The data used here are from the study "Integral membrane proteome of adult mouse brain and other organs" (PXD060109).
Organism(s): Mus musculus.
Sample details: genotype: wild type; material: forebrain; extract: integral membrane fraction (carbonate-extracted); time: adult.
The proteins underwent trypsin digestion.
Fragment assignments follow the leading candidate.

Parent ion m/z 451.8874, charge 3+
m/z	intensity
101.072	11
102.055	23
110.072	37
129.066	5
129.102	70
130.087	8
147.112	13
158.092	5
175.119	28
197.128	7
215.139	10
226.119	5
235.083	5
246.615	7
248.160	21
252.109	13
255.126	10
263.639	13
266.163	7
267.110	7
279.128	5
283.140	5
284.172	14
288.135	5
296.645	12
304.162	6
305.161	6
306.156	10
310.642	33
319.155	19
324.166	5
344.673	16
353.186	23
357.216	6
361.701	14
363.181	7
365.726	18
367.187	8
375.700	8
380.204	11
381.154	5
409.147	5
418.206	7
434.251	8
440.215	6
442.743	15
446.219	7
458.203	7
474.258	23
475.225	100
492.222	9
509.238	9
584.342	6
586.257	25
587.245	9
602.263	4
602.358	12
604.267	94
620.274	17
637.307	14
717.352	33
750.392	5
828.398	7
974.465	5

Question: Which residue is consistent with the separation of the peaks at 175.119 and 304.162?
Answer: The step is 129.043; glutamate (E) has residue mass 129.043 and matches it.

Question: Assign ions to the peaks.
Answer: immonium Q (101.07); immonium E (102.06); immonium H (110.07); y1-NH3 (158.09); y1 (175.12); b2-NH3 (226.12); b4-NH3++ (246.62); int NH (252.11); b4++ (255.13); int HE (267.11); y2 (304.16); b5-NH3++ (310.64); b5++ (319.16); b3-NH3 (363.18); b6-NH3++ (367.19); b6++ (375.70); b3 (380.20); int NHE (381.15); y3 (418.21); b7++ (440.22); prec-NH3+++ (446.22); y4-NH3 (458.20); y4 (475.23); b4-NH3 (492.22); b4 (509.24); y5-H2O (586.26); y5-NH3 (587.25); y5 (604.27); b5-NH3 (620.27); b5 (637.31); y6 (717.35); b6 (750.39); y7-NH3 (828.40); y8 (974.47)

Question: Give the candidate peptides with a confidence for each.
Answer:
1. KNHEQLEGNER [99%]

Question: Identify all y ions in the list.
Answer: y1, y2, y3, y4, y5, y6 and y8.

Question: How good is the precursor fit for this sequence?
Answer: The expected m/z is 451.8884, making the error -2.2 ppm.

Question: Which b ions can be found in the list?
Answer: b3, b4, b5, b6 and b7.